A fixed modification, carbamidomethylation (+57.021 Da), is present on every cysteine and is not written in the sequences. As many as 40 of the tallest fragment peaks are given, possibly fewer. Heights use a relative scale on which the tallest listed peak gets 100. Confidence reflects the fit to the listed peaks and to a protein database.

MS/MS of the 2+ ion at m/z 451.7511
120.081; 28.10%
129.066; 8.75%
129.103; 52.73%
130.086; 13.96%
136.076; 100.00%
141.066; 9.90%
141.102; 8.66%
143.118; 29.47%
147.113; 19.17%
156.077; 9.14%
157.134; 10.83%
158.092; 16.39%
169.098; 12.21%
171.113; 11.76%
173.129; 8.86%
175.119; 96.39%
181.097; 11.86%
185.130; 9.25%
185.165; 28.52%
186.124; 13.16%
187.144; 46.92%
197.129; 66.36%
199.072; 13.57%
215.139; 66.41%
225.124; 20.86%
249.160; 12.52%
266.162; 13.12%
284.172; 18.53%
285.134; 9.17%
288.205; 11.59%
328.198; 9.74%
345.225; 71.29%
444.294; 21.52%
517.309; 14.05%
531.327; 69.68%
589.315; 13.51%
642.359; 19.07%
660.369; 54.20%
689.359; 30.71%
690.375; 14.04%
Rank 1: ELESVGIR
Posterior probability: 0.99
PTMs: none
Elemental formula: C38H67N11O14
Calculated monoisotopic mass: 901.4869 Da
Precursor mass error: +0.8 ppm
Intensity explained: 45%
Bond coverage: 6 of 7
Organism: Homo sapiens
Order taken from the database: E1-L2
Marked peaks: 143.118 is internal GI-CO; 158.092 is y1-NH3; 171.113 is internal GI; 175.119 is y1; 215.139 is a2; 225.124 is b2-H2O; 288.205 is y2; 328.198 is y3-NH3; 345.225 is y3; 444.294 is y4; 531.327 is y5; 642.359 is y6-H2O; 660.369 is y6

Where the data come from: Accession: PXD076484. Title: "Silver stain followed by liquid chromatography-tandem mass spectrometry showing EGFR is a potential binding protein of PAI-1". The sample was prepared from Homo sapiens. Sample conditions: strain: Panc-1; material: pancreatic ductal adenocarcinoma cells; treatment: pull-down with bait Flag-PAI-1; extract: anti-Flag immunoprecipitate. The peptides come from proteins digested with trypsin. Fragment spectra were generated by HCD and measured on Q Exactive Plus.